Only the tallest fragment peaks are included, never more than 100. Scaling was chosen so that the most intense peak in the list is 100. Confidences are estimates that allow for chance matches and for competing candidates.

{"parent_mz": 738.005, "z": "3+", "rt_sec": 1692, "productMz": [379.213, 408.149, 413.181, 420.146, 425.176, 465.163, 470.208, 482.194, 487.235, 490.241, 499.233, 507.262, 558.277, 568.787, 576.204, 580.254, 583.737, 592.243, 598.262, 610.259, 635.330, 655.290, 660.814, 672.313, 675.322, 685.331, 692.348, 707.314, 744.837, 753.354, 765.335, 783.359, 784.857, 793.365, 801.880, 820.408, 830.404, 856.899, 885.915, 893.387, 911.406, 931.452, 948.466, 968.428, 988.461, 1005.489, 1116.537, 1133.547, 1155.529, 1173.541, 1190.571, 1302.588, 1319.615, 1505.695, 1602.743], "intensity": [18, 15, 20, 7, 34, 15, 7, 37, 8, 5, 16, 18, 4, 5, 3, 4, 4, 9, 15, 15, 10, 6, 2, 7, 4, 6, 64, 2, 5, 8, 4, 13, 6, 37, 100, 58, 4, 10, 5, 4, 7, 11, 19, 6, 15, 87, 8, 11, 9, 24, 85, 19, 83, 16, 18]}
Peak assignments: 379.213: y3 +GFR, 507.262: y4 +Q, 635.330: y5 +Q, 692.348: y6 +G, 820.408: y7 +Q, 948.466: y8 +Q, 1005.489: y9 +G, 1133.547: y10 +Q, 1190.571: y11 +G, 1319.615: y12 +E, 1505.695: y13 +W, 753.354: y13++, 1602.743: y14 +P, 801.880: y14++, 425.176: b4, 482.194: b5 +G, 610.259: b6 +Q, 707.314: b7 +P, 893.387: b8 +W, 490.241: y4-NH3, 675.322: y6-NH3, 931.452: y8-NH3, 988.461: y9-NH3, 1173.541: y11-NH3, 1302.588: y12-NH3, 744.837: y13-NH3++, 793.365: y14-NH3++, 856.899: y15-H2O++, 885.915: y16-NH3++, 408.149: b4-NH3, 592.243: b6-H2O, 413.181: int PWE, 470.208: int PWEG, 598.262: int PWEGQ
Potential peptides:
  [Gln->pyro-Glu]-QGQQGQPWEGQGQQGQQGFR (confidence 99%)
Modified residues: cyclisation to pyroglutamate on the N-terminus
Formula: C93H134N32O32
Theoretical neutral mass: 2210.9842 Da
Intensity explained: 86%
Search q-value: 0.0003
Residues the ladder does not order: Q1-Q4, G18-R20

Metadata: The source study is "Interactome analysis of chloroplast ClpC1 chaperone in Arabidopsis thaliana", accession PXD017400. Biological source: Arabidopsis thaliana. Experimental condition: material: rosette leaf, StrepTactin affinity eluate. Enzyme: trypsin. Tandem mass spectra were obtained on Q Exactive.